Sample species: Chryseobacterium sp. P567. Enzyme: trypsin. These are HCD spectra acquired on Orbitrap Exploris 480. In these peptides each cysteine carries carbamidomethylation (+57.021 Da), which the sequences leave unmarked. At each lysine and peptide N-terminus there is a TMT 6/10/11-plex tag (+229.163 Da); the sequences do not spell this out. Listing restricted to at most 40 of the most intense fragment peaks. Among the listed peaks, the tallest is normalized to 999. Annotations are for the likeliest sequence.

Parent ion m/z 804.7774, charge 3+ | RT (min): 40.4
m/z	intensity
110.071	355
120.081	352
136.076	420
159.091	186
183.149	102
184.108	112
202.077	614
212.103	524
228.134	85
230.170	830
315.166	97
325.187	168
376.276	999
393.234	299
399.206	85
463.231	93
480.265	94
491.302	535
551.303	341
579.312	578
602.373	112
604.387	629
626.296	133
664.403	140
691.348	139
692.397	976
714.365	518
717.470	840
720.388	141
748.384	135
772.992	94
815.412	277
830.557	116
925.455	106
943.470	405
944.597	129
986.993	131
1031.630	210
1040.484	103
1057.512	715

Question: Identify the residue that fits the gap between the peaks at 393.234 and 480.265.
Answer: For a gap of 87.031, the match is serine (S), with residue mass 87.032.

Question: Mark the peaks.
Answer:
136.08 → immonium Y
184.11 → int. NP-CO
212.10 → int. NP
228.13 → int. NL
230.17 → intact tag
315.17 → int. NLS
325.19 → int. PNL
376.28 → y1
393.23 → b1
480.27 → b2
491.30 → y2
551.30 → b3
604.39 → y3
714.37 → b4
717.47 → y4
815.41 → b5
830.56 → y5
925.46 → b6-H2O
943.47 → b6
944.60 → y6
1031.63 → y7
1040.48 → b7-NH3
1057.51 → b7

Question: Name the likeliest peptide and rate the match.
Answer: YSAYTQNPNLSNILLDK
Confidence in the match: near certain, 99%

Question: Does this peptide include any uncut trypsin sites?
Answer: None.

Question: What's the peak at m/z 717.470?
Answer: m/z 717.470 is due to y4, that is, the last 4 residues (LLDK), charge 1+.

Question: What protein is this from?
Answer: 6-phosphogluconate dehydrogenase, decarboxylating (gndA, A0A411DHH8, Chryseobacterium indologenes), residues 376 to 392.